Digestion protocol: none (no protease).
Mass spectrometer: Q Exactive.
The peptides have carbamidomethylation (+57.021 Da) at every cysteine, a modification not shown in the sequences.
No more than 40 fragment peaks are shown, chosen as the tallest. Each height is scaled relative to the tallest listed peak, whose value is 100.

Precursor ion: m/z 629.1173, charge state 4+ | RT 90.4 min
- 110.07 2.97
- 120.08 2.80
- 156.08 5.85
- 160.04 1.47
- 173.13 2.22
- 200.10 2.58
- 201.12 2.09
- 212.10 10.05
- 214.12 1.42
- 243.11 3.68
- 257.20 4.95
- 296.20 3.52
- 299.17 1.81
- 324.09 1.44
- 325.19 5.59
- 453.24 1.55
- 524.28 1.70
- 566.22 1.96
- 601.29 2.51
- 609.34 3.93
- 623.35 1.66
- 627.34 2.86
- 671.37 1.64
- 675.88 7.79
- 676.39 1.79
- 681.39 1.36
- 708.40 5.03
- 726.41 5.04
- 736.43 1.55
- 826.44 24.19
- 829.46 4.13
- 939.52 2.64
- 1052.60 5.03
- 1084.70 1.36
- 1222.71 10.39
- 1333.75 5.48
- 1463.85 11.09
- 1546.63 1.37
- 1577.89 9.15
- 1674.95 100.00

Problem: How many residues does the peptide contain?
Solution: It contains 24 residues.

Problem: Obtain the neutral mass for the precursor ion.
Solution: By the relation M = (m/z − 1.00728) × 4, M is 2512.440 Da.

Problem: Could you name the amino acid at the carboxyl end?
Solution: Histidine (H).

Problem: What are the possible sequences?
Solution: {"VTIAQGGVLPNIQAVLLPKKTESH": 0.99}

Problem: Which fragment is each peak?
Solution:
156.08 y1
243.11 y2
601.29 y5
826.44 y7
939.52 y8
1052.60 y9
1222.71 y11
675.88 y12++
1463.85 y13
1577.89 y14
1674.95 y15
201.12 b2
627.34 b7
726.41 b8
1333.75 y12-NH3
829.46 y15-NH3++
296.20 b3-H2O
609.34 b7-H2O
708.40 b8-H2O
173.13 a2
200.10 int. AQ
212.10 int. PN
214.12 int. GGV
257.20 int. KK
299.17 int. QAV
325.19 int. LPN
453.24 int. PNIQ
524.28 int. PNIQA
623.35 int. PNIQAV
671.37 int. PKKTES
110.07 imm(H)